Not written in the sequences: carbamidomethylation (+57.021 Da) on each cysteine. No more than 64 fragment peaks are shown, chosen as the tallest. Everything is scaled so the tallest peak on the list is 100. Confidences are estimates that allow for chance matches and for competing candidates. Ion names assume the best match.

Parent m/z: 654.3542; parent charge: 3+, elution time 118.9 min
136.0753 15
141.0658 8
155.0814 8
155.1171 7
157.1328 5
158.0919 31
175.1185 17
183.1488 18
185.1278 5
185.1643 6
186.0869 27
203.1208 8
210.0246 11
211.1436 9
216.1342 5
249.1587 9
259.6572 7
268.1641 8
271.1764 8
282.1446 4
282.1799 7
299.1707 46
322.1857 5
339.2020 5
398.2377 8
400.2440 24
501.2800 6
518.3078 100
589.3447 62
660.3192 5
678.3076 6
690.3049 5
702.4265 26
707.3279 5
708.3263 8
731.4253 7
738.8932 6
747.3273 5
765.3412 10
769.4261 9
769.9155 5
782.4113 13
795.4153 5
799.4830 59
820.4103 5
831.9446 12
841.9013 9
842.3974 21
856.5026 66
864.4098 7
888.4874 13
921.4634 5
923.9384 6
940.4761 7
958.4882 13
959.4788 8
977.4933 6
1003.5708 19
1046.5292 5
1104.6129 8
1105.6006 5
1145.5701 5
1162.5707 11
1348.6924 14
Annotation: {"internal-GP": 155.0814, "internal-AL-CO": 157.1328, "a2": 158.0919, "y1": 175.1185, "internal-PL-CO": 183.1488, "internal-AL": 185.1278, "b2": 186.0869, "internal-PL": 211.1436, "internal-SK": 216.1342, "y4^2": 259.6572, "internal-GPL": 268.1641, "a3": 271.1764, "b3-NH3": 282.1446, "internal-PLA": 282.1799, "b3": 299.1707, "y2": 322.1857, "internal-GPLA": 339.2020, "b4": 398.2377, "y7^2": 400.2440, "y4-NH3": 501.2800, "y4": 518.3078, "y5": 589.3447, "y6": 702.4265, "y13^2": 738.8932, "y14^2": 782.4113, "y7": 799.4830, "y15^2": 831.9446, "y8": 856.5026, "y16^2": 888.4874, "b9-H2O": 940.4761, "b9": 958.4882, "y9": 1003.5708, "y10": 1104.6129, "b11": 1162.5707, "y12": 1348.6924}
Match: NALVSKDETFGPLAPVFR
How sure: 0.99
Mods: none | Elemental formula: C90H141N23O26 | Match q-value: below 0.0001 | Source protein: Glutarate-semialdehyde dehydrogenase (davD, Q9I6M5) | Position in protein: 379-396 | Taxon: Pseudomonas aeruginosa | Observed mass: 1960.041 Da

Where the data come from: Taxon: Pseudomonas aeruginosa PAO1. Sample conditions: strain: PAO1; material: cell lysate; medium: iron-starvation medium. Enzyme: trypsin. Instrument used: Q Exactive.